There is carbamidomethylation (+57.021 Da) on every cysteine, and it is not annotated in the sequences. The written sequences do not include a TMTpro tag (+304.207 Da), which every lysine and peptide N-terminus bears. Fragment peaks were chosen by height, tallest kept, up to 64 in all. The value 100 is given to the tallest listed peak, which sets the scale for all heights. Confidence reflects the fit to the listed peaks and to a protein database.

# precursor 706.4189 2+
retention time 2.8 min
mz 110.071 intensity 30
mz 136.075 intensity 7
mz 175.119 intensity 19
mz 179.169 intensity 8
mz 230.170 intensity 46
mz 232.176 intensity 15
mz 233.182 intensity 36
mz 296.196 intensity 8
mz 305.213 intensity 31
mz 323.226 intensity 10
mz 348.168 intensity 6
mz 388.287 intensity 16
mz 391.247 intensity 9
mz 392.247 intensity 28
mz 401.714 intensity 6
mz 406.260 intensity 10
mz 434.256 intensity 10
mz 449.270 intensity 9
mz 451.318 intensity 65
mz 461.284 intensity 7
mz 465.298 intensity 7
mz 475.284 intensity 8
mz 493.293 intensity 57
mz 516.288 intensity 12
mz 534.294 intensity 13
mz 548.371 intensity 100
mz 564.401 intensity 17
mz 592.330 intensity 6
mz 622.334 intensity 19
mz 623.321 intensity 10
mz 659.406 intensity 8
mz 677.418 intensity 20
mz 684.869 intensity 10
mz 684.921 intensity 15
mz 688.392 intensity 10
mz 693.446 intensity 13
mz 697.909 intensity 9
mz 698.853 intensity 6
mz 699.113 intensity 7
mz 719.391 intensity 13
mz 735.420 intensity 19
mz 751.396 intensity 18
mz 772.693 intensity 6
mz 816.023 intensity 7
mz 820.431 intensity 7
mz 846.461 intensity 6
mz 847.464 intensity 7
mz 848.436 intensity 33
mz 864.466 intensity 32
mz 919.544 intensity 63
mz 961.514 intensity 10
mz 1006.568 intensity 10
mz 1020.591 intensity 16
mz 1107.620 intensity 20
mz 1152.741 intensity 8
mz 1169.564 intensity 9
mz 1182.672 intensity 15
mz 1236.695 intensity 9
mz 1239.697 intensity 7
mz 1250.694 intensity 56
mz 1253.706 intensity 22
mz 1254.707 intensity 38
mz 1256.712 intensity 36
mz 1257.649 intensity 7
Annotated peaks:
548.371 y2
451.318 y1
919.544 y5
493.293 b2
864.466 b5
305.213 cleaved tag
677.418 y3
622.334 b3
735.420 b4
1006.568 y6
406.260 b1
961.514 b6
697.909 p-NH3²⁺
475.284 b2-H2O
659.406 y3-H2O
465.298 a2
847.464 b5-H2O isotope
846.461 b5-H2O
Sequences that fit:
  TSEIEPK 99%
PTMs: only the fixed ones
Mass error: +1.2 ppm
Matched intensity: 40%
Bond coverage: 6 of 6
Protein match: TP53-binding protein 1 (TP53BP1, Q12888)
Residues: 492-498

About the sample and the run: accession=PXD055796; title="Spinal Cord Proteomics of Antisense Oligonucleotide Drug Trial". Source species: Homo sapiens. Conditions of this sample: run type: fraction series; material: spinal cord tissue; extract: high-pH reversed-phase peptide fraction; fraction: 62. The proteins were cleaved with trypsin. Which instrument and fragmentation? Orbitrap Astral and HCD.